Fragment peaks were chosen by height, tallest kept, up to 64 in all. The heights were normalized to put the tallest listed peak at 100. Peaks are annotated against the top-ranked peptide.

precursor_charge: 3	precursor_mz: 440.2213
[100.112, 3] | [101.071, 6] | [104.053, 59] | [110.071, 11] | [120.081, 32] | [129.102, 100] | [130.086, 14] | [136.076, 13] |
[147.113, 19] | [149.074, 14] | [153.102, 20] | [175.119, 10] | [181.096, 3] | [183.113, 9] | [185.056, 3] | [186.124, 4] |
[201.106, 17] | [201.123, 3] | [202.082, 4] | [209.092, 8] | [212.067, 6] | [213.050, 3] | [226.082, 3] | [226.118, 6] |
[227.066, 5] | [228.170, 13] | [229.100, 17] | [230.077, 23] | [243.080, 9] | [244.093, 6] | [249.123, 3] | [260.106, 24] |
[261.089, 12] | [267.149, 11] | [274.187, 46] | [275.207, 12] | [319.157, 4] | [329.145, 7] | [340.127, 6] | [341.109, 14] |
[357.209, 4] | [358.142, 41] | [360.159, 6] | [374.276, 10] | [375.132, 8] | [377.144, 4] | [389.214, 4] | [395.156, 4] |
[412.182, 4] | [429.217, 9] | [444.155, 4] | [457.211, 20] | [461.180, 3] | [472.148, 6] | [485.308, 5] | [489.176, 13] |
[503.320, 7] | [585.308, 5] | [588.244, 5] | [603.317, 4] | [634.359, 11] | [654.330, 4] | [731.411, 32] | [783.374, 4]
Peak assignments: y1 at 147.113, y2 at 275.207, y3 at 374.276, y4 at 503.320, y5 at 634.359, y6 at 731.411, b2 at 260.106, b3 at 375.132, b4 at 489.176, b5 at 588.244, y1-H2O at 129.102, y1-NH3 at 130.086, y4-H2O at 485.308, y10-H2O++ at 585.308, b2-NH3 at 243.080, b4-NH3 at 472.148, a4 at 461.180, DNV internal at 329.145, PME internal at 358.142, MEV internal at 360.159, VPME internal at 457.211, imm Q at 101.071, imm M at 104.053
Peptide call: MQDNVPMEVKK
Reliability: 99%
Other possibilities: n/a
PTMs: none; Elemental formula: C55H95N15O18S2; Theoretical neutral mass: 1317.6421 Da; Intensity explained: 53%; Backbone bonds with an ion: 9 of 10; Residues the ladder does not order: M1-Q2

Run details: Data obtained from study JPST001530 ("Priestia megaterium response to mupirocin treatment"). The sample was obtained from Priestia megaterium NBRC 15308 = ATCC 14581. Sample details: strain: NBRC 15308 (ATCC 14581). Enzyme used for proteolysis: trypsin. Instrument: Q Exactive.